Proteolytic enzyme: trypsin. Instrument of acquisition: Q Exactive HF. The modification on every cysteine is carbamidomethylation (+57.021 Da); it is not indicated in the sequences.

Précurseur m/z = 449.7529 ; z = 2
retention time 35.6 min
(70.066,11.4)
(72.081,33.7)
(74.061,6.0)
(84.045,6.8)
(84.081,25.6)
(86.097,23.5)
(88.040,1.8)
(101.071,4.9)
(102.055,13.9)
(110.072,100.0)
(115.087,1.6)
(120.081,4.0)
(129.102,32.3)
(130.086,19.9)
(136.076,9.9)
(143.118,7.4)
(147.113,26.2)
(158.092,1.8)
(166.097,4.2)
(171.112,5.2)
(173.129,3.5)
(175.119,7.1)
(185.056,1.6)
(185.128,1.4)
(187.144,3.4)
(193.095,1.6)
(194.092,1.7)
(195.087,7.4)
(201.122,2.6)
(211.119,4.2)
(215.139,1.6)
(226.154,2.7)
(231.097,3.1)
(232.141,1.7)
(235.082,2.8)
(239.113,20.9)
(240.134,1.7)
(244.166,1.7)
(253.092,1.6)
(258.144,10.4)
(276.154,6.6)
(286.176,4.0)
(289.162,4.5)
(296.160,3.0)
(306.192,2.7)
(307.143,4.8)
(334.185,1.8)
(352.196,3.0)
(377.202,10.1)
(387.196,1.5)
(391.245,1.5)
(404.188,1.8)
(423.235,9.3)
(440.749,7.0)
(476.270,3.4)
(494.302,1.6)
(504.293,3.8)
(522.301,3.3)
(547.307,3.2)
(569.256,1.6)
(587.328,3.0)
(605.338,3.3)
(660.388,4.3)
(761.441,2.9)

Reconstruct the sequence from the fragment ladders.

In neutral form, the 2+ precursor at m/z 449.7529 has a mass of 897.491 Da.

y ions in order from the C-terminus, measured from water plus a proton (19.018):
y1 147.113: +128.095 = K
y2 276.154: +129.041 = E
y3 377.202: +101.048 = T
y4 476.270: +99.068 = V
y5 547.307: +71.037 = A
y6 660.388: +113.081 = L/I
y7 761.441: +101.053 = T
How far from the last y ion to MH+? 137.06 = H

Reading from the N-terminal end, the b series starts at a proton (1.007):
b2 239.113: +238.106 = a gap that could be H + T
b3 352.196: +113.083 = L/I
b4 423.235: +71.039 = A
b5 522.301: +99.066 = V
Beyond the last b ion, up to the whole peptide (MH+, less water): 358.19 = a gap that this step does not resolve

The assignment is HTIAVTEK, and calculation gives its mass as 897.492 Da. Telling L from I takes more than these masses.

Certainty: firm
Matched peaks:
- imm V, 72.081
- imm T, 74.061
- imm E-18, 84.045
- imm K-17, 84.081
- imm L/I, 86.097
- imm E, 102.055
- imm H, 110.072
- y1-18, 129.102
- y1-17, 130.086
- int AV-28, 143.118
- y1, 147.113
- int AV, 171.112
- int VT-28, 173.129
- int IA, 185.128
- int TI-28, 187.144
- int VT, 201.122
- a2, 211.119
- int TI, 215.139
- int TE, 231.097
- b2, 239.113
- y2-18, 258.144
- y2, 276.154
- int TIA, 286.176
- b3-18, 334.185
- b3, 352.196
- y3, 377.202
- b4, 423.235
- parent-18^2+, 440.749
- y4, 476.270
- b5-18, 504.293
- b5, 522.301
- y5, 547.307
- b6-18, 605.338
- y6, 660.388
- y7, 761.441